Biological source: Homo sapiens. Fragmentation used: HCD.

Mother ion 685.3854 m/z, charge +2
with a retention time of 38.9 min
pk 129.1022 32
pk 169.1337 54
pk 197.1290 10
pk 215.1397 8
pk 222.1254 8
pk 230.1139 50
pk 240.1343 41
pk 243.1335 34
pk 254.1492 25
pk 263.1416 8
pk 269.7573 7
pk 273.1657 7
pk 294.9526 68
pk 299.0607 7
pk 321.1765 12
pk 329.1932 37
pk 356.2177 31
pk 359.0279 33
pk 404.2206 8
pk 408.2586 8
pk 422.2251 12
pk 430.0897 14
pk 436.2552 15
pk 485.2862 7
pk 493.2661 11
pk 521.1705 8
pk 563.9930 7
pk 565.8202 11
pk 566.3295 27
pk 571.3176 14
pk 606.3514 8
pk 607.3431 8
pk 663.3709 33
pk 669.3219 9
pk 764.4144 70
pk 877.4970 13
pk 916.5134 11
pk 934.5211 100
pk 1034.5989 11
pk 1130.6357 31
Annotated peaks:
934.5211: y10
764.4144: y8
169.1337: int. PV-28
240.1343: b2
663.3709: y7
129.1022: y1-18
1130.6357: y12
254.1492: int. PVG
436.2552: b4
877.4970: b9
422.2251: y4
321.1765: y3
916.5134: y10-18
565.8202: y12^2
493.2661: y5
197.1290: int. PV
215.1397: int. LT
404.2206: y4-18
408.2586: a4
606.3514: b6
222.1254: b2-18
Proposed peptide: (-17.03)-QKPVGLTGLATSSK (prob. 99%)
Mods: cyclisation to pyroglutamate on the N-terminus; Calculated monoisotopic mass: 1368.7613 Da; Protein: Integrator complex subunit 12 (INTS12, Q96CB8); Position in protein: 328-341